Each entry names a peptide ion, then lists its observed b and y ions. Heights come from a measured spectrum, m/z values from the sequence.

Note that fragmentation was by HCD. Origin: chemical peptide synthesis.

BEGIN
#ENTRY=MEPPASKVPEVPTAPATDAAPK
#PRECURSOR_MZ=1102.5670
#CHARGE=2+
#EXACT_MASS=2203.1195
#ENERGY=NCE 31
mz & rel_int & Ion \\
147.113 & 2 & y(1) \\
244.166 & 19 & y(2) \\
261.090 & 4 & b(2) \\
315.203 & 3 & y(3) \\
358.143 & 2 & b(3) \\
386.240 & 6 & y(4) \\
455.196 & 2 & b(4) \\
501.267 & 2 & y(5) \\
526.233 & 2 & b(5) \\
602.314 & 1 & y(6) \\
613.265 & 4 & b(6) \\
741.360 & 4 & b(7) \\
770.404 & 12 & y(8) \\
839.954 & 2 & y(17)^2 \\
840.428 & 38 & b(8) \\
841.441 & 4 & y(9) \\
852.437 & 1 & b(17)^2 \\
923.999 & 2 & y(19)^2 \\
937.481 & 1 & b(9) \\
945.469 & 1 & b(19)^2 \\
972.525 & 100 & y(20)^2 \\
980.988 & 3 & b(20)^2 \\
1039.542 & 22 & y(11) \\
1066.524 & 2 & b(10) \\
1138.610 & 4 & y(12) \\
1165.592 & 7 & b(11) \\
1267.653 & 1 & y(13) \\
1364.706 & 61 & y(14) \\
1434.730 & 3 & b(14) \\
1463.774 & 12 & y(15) \\
1591.869 & 3 & y(16) \\
1678.901 & 1 & y(17) \\
1818.894 & 2 & b(18) \\
1846.991 & 2 & y(19) \\
1960.969 & 2 & b(20) \\
END

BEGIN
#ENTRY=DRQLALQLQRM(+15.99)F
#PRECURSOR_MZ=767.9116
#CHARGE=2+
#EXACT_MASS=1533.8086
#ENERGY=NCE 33
mz & rel_int & Ion \\
166.086 & 27 & y(1) \\
272.135 & 31 & b(2) \\
313.122 & 7 & y(2) \\
413.233 & 6 & b(7)^2 \\
469.223 & 8 & y(3) \\
513.278 & 10 & b(4) \\
584.315 & 14 & b(5) \\
611.854 & 57 & b(10)^2 \\
685.372 & 21 & b(11)^2 \\
697.399 & 27 & b(6) \\
710.398 & 100 & y(11)^2 \\
825.458 & 29 & b(7) \\
838.424 & 7 & y(6) \\
938.542 & 16 & b(8) \\
1022.545 & 7 & y(8) \\
1066.600 & 16 & b(9) \\
END

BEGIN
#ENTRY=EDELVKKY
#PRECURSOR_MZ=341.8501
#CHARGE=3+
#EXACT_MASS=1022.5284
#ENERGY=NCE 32
mz & rel_int & Ion \\
182.081 & 59 & y(1) \\
245.077 & 50 & b(2) \\
269.173 & 40 & y(4)^2 \\
310.176 & 100 & y(2) \\
325.715 & 34 & y(5)^2 \\
390.237 & 12 & y(6)^2 \\
438.271 & 82 & y(3) \\
447.750 & 12 & y(7)^2 \\
537.340 & 51 & y(4) \\
650.424 & 24 & y(5) \\
779.466 & 13 & y(6) \\
END

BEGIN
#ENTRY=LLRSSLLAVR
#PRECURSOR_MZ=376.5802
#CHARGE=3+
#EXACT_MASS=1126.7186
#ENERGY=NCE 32
mz & rel_int & Ion \\
173.116 & 1 & y(3)^2 \\
175.119 & 42 & y(1) \\
227.175 & 3 & b(2) \\
229.658 & 2 & y(4)^2 \\
274.187 & 23 & y(2) \\
279.174 & 1 & b(5)^2 \\
345.224 & 100 & y(3) \\
383.277 & 5 & b(3) \\
451.283 & 11 & y(8)^2 \\
458.309 & 60 & y(4) \\
470.309 & 4 & b(4) \\
507.825 & 30 & y(9)^2 \\
557.341 & 46 & b(5) \\
571.393 & 3 & y(5) \\
658.425 & 1 & y(6) \\
670.425 & 46 & b(6) \\
745.457 & 4 & y(7) \\
783.509 & 2 & b(7) \\
END

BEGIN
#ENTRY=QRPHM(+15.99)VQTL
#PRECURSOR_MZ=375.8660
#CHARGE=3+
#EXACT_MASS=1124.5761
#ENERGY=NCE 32
mz & rel_int & Ion \\
132.102 & 27 & y(1) \\
233.150 & 8 & y(2) \\
260.143 & 48 & b(4)^2 \\
285.167 & 16 & b(2) \\
333.661 & 100 & b(5)^2 \\
382.220 & 4 & b(3) \\
383.195 & 37 & b(6)^2 \\
447.224 & 9 & b(7)^2 \\
519.279 & 47 & b(4) \\
666.314 & 7 & b(5) \\
765.382 & 9 & b(6) \\
END

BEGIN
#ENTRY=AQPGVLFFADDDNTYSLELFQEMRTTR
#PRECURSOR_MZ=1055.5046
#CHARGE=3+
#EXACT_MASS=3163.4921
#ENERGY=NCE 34
mz & rel_int & Ion \\
175.119 & 40 & y(1) \\
200.103 & 59 & b(2) \\
276.167 & 12 & y(2) \\
332.682 & 4 & y(5)^2 \\
354.177 & 11 & b(4) \\
377.214 & 15 & y(3) \\
453.246 & 12 & b(5) \\
566.330 & 7 & b(6) \\
591.308 & 14 & y(9)^2 \\
664.356 & 14 & y(5) \\
712.372 & 4 & y(11)^2 \\
713.398 & 8 & b(7) \\
755.888 & 7 & y(12)^2 \\
793.398 & 8 & y(6) \\
837.419 & 9 & y(13)^2 \\
887.943 & 14 & y(14)^2 \\
944.965 & 100 & y(15)^2 \\
1002.478 & 68 & y(16)^2 \\
1059.992 & 52 & y(17)^2 \\
1068.526 & 6 & y(8) \\
1117.505 & 28 & y(18)^2 \\
1153.024 & 66 & y(19)^2 \\
1181.609 & 12 & y(9) \\
1226.558 & 80 & y(20)^2 \\
1300.092 & 65 & y(21)^2 \\
1356.634 & 29 & y(22)^2 \\
1434.679 & 8 & y(24)^2 \\
1483.205 & 20 & y(25)^2 \\
END

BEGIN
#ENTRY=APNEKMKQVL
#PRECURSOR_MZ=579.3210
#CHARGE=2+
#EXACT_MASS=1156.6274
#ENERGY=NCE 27
mz & rel_int & Ion \\
132.102 & 6 & y(1) \\
169.097 & 4 & b(2) \\
231.170 & 8 & y(2) \\
283.140 & 1 & b(3) \\
359.229 & 2 & y(3) \\
400.210 & 1 & b(7)^2 \\
412.183 & 5 & b(4) \\
464.239 & 15 & b(8)^2 \\
487.324 & 3 & y(4) \\
495.276 & 5 & y(8)^2 \\
513.774 & 100 & b(9)^2 \\
540.278 & 4 & b(5) \\
543.802 & 26 & y(9)^2 \\
618.364 & 4 & y(5) \\
671.318 & 4 & b(6) \\
746.459 & 4 & y(6) \\
799.413 & 7 & b(7) \\
875.502 & 3 & y(7) \\
927.472 & 8 & b(8) \\
989.545 & 8 & y(8) \\
1026.540 & 3 & b(9) \\
END